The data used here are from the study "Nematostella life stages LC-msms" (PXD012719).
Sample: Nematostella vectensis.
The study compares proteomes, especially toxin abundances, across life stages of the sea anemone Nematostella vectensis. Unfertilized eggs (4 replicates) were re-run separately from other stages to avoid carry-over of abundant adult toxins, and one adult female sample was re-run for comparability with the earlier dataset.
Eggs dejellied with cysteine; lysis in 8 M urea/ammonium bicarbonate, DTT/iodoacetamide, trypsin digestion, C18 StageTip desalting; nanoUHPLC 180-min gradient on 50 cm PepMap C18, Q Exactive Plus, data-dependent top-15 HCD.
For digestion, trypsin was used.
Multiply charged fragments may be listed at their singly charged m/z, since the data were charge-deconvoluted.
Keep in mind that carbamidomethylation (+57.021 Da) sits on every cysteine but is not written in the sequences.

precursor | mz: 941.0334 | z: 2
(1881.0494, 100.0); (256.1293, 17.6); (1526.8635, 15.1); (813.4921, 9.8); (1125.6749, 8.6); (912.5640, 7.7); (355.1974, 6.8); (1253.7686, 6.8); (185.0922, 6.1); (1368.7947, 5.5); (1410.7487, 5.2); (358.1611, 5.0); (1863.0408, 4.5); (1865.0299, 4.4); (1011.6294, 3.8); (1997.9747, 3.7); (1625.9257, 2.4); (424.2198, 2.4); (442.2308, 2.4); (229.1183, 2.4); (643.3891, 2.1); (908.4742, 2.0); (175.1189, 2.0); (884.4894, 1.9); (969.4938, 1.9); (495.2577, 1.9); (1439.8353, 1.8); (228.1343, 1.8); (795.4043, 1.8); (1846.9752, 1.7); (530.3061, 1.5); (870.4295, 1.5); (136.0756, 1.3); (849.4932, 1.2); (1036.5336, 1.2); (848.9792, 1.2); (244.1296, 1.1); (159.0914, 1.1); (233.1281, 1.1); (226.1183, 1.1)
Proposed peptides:
* [Acetyl]-AAAVSADKNVVGLLNGLAR - almost certain
Modifications: acetylation on the N-terminus; Formula: C81H141N25O26; Precursor mass error: +2.3 ppm; From protein: COMM domain-containing protein 1 (NEMVEDRAFT_v1g222319, A7T4R6); Organism: Nematostella vectensis; Precursor neutral mass: 1880.052 Da; Residues the ladder does not order: A1-A2, G12-L13, N15-A18
Matched peaks: 175.1189: y1; 185.0922: b2; 228.1343: a3; 244.1296: internal-DK; 256.1293: b3; 355.1974: b4; 424.2198: b5-H2O; 442.2308: b5; 495.2577: b6-H2O; 530.3061: y5; 643.3891: y6; 813.4921: y8; 870.4295: b9; 912.5640: y9; 969.4938: b10; 1011.6294: y10; 1125.6749: y11; 1253.7686: y12; 1368.7947: y13; 1439.8353: y14; 1526.8635: y15; 1625.9257: y16; 1881.0494: prec